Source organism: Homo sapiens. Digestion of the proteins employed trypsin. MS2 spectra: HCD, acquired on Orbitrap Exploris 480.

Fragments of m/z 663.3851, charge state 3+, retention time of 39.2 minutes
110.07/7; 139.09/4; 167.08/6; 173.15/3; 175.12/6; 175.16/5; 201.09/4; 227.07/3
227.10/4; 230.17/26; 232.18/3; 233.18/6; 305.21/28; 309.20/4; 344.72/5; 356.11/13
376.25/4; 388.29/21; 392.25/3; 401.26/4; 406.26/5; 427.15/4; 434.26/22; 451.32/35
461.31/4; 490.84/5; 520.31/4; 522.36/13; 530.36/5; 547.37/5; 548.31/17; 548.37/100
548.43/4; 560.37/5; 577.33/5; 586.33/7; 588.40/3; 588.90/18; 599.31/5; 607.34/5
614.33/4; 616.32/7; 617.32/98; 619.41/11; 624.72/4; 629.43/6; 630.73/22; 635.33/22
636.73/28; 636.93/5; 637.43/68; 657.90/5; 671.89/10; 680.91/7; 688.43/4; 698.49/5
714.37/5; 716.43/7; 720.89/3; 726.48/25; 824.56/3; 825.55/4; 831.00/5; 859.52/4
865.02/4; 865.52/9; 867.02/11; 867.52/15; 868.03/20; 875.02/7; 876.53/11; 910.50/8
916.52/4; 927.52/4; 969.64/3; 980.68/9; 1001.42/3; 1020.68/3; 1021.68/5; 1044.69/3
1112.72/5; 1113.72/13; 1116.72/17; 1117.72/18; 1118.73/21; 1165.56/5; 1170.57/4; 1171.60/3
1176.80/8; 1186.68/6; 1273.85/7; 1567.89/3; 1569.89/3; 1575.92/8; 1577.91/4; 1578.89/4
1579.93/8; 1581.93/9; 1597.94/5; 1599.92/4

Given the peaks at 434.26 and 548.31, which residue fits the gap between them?
For a gap of 114.05, the match is asparagine (N), with residue mass 114.04.

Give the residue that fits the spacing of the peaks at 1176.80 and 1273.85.
The peaks are 97.05 apart, matching proline (P) with residue mass 97.05.

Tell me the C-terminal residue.
Lysine, K.

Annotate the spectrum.
305.21 → whole tag
406.26 → a1
434.26 → b1
451.32 → y1
490.84 → y3++
520.31 → a2
530.36 → y2-H2O
548.31 → b2
548.37 → y2
588.90 → y5++
617.32 → b3-H3PO4
629.43 → int(PVK[TMTpro])
630.73 → precursor-H3PO4+++
637.43 → y6++
714.37 → b4-H3PO4
720.89 → b7++
726.48 → int(PPVK[TMTpro])
910.50 → b6-H3PO4
980.68 → y3
1176.80 → y5
1273.85 → y6

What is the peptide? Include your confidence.
#1 [TMTpro]-ENS[Phospho]PPVK[TMTpro]PK[TMTpro]: secure, 99%